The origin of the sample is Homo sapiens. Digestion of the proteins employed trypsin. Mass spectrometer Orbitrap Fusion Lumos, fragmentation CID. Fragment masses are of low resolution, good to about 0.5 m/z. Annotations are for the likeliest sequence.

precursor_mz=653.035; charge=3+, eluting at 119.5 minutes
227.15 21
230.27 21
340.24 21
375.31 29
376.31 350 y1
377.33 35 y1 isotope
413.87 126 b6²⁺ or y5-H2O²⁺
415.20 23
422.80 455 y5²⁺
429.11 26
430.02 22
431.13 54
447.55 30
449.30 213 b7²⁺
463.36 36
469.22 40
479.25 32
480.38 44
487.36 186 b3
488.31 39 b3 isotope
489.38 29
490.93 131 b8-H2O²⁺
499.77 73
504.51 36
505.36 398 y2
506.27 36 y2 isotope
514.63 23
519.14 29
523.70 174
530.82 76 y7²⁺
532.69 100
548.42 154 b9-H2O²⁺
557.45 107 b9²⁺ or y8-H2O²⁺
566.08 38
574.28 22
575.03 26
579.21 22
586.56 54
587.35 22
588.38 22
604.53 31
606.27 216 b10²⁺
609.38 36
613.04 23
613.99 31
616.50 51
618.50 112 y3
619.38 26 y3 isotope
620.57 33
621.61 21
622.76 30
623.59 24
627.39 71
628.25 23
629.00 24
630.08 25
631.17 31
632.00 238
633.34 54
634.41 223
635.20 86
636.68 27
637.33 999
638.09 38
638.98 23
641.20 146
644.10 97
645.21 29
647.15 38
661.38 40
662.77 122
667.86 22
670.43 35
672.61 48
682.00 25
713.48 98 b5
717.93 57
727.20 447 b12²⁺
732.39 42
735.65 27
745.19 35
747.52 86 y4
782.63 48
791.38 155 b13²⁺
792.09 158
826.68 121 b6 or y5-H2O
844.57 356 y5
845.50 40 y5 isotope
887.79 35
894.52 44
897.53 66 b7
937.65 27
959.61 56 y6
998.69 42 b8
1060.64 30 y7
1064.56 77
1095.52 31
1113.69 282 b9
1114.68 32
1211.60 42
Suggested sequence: (tmt)-SAVPELATDPELEK(tmt) (0.99)
Modified residues: a TMT 6/10/11-plex tag on the N-terminus and a TMT 6/10/11-plex tag on K14
Share of listed intensity explained: 50%
Protein match: N(6)-adenosine-methyltransferase catalytic subunit METTL3 (METTL3, Q86U44)
Measured neutral mass: 1956.083 Da
Peptide ends: one end was not made by the enzyme
Order not fixed by the main ion series: S1-V3, P4-E5, L6-A7